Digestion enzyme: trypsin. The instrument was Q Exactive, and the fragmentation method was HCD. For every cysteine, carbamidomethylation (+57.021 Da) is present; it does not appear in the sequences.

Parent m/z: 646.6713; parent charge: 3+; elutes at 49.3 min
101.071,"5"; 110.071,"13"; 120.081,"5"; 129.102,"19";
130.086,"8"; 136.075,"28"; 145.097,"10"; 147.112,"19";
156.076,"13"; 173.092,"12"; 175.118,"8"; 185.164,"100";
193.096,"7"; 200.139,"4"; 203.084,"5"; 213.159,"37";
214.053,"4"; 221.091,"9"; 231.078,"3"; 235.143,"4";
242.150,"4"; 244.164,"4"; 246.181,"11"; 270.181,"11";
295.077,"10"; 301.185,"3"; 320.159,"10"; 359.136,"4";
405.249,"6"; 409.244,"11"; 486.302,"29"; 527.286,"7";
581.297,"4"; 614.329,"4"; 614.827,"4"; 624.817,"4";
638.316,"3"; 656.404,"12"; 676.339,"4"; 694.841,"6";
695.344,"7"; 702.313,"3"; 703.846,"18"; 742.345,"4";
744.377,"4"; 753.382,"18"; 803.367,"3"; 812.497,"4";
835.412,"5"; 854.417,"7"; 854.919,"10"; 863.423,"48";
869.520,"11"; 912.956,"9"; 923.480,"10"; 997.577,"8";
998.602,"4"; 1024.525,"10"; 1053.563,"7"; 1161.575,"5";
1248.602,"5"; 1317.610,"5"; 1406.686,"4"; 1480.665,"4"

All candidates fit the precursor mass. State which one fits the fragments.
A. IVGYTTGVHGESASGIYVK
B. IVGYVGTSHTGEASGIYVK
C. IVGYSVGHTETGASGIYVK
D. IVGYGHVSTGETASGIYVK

IVGYVGTSHTGEASGIYVK, labeled B. Matched b and y fragment ions: 8 for A, 14 for B, 9 for C and 9 for D.

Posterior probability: 0.99
Annotated peaks:
| m/z | ion |
|---|---|
| 110.071 | immonium H |
| 129.102 | y1-H2O+ |
| 130.086 | y1-NH3+ |
| 136.075 | immonium Y |
| 147.112 | y1+ |
| 185.164 | a2+ |
| 193.096 | internal GY-CO |
| 213.159 | b2+ |
| 221.091 | internal GY |
| 246.181 | y2+ |
| 270.181 | b3+ |
| 320.159 | internal VGY |
| 409.244 | y3+ |
| 581.297 | y11++ |
| 624.817 | y12++ |
| 694.841 | y14-H2O++ |
| 695.344 | y14-H2O++ 13C |
| 703.846 | y14++ |
| 744.377 | y15-H2O++ |
| 753.382 | y15++ |
| 854.417 | y17-H2O++ |
| 854.919 | y17-H2O++ 13C |
| 863.423 | y17++ |
| 912.956 | y18++ |
| 923.480 | y9+ |
| 1024.525 | y10+ |
| 1406.686 | y14+ |
Apparently also in the isolation window: M(ox)M(ox)QGGVGIPTIR, charge 2, m/z 646.33; its peaks: y1+ 175.118, b2+ 295.077, y4+ 486.302, y6+ 656.404, y8+ 812.497, y9+ 869.520, y10+ 997.577